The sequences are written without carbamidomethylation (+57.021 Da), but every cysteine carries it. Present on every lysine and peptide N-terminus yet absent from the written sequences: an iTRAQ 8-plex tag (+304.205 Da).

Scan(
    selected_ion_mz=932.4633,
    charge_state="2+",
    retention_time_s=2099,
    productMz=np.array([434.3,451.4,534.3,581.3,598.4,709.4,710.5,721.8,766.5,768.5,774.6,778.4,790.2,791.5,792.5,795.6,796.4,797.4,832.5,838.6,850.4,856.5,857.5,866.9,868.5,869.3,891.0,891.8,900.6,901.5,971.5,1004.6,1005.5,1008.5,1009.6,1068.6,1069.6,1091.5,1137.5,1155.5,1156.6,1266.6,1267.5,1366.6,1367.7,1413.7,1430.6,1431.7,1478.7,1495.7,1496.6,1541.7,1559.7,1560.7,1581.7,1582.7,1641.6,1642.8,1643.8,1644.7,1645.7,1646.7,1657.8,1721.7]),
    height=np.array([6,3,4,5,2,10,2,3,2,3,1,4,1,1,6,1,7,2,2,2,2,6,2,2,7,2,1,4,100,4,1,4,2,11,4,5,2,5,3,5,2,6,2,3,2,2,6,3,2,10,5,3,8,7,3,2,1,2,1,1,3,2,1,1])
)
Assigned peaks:
- b6, 1008.5
- b3, 709.4
- b4, 796.4
- y4, 856.5
- y9, 1430.6
- y6, 1068.6
- y7, 1155.5
- b4-H2O, 778.4
- b6+i, 1009.6
- y1, 451.4
- a4, 768.5
- y9+i, 1431.7
- b4+i, 797.4
- y4-H2O, 838.6
- y7+i, 1156.6
- y4+i, 857.5
- y2, 598.4
- y6+i, 1069.6
Sequences that fit:
- EFQSPDEEM(+15.99)K - high
Mods: oxidation on M9; Molecular formula: C66[13C]14H126N18[15N]2O28S; Error: -3.3 ppm; Matched intensity: 25%; Observed mass: 1862.912 Da; Residues whose order the peaks leave open: F2-Q3, P5-D6

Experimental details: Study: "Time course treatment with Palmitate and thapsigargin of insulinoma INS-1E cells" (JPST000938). The material is from Rattus rattus. Conditions of this sample: material: INS-1E insulinoma cells; strain: INS-1E. Protease: trypsin. The instrument was LTQ Orbitrap Velos, and the fragmentation method was CID. Expect fragment mass errors of up to 0.5 m/z.